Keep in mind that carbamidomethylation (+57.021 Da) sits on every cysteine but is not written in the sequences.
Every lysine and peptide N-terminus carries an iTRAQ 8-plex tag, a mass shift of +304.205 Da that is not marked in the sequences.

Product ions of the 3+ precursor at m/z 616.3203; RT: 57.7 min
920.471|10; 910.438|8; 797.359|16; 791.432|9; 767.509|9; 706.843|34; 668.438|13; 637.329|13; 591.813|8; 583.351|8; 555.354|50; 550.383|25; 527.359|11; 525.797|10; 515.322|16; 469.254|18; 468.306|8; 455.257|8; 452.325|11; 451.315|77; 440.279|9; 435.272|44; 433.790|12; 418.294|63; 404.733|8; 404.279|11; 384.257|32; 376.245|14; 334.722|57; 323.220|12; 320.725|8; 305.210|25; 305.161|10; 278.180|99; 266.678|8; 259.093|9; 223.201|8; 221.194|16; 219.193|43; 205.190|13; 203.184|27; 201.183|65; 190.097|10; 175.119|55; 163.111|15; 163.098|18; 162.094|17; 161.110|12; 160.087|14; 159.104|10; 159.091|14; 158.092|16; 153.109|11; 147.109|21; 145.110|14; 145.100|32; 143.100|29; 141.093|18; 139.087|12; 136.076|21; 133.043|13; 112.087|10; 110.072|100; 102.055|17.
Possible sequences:
#1 ARFEELCSDLFR	almost certain
Formula: C74[13C]7H127N22[15N]O24S | Calculated monoisotopic mass: 1845.9350 Da | Explained intensity: 25%
Fragment assignments:
920.471|10 b5-NH3; 910.438|8 y7; 797.359|16 y6; 791.432|9 b4-NH3; 767.509|9 n/a; 706.843|34 b9++; 668.438|13 n/a; 637.329|13 y5; 591.813|8 n/a; 583.351|8 n/a; 555.354|50 n/a; 550.383|25 n/a; 527.359|11 n/a; 525.797|10 b6++; 515.322|16 b2-NH3; 469.254|18 b5++; 468.306|8 n/a; 455.257|8 n/a; 452.325|11 n/a; 451.315|77 n/a; 440.279|9 n/a; 435.272|44 y3; 433.790|12 n/a; 418.294|63 n/a; 404.733|8 b4++; 404.279|11 n/a; 384.257|32 n/a; 376.245|14 b1; 334.722|57 n/a; 323.220|12 n/a; 320.725|8 n/a; 305.210|25 whole tag; 305.161|10 y2-NH3; 278.180|99 n/a; 266.678|8 b2++; 259.093|9 n/a; 223.201|8 n/a; 221.194|16 n/a; 219.193|43 n/a; 205.190|13 n/a; 203.184|27 n/a; 201.183|65 n/a; 190.097|10 n/a; 175.119|55 y1; 163.111|15 n/a; 163.098|18 n/a; 162.094|17 n/a; 161.110|12 n/a; 160.087|14 n/a; 159.104|10 n/a; 159.091|14 n/a; 158.092|16 y1-NH3; 153.109|11 n/a; 147.109|21 n/a; 145.110|14 n/a; 145.100|32 n/a; 143.100|29 n/a; 141.093|18 n/a; 139.087|12 n/a; 136.076|21 n/a; 133.043|13 imm C(cam); 112.087|10 imm R-NH3; 110.072|100 n/a; 102.055|17 imm E.

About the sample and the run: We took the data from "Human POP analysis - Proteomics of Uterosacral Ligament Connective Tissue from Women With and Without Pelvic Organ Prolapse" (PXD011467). Species sampled: Homo sapiens. Digestion was done with trypsin. Acquired on Q Exactive.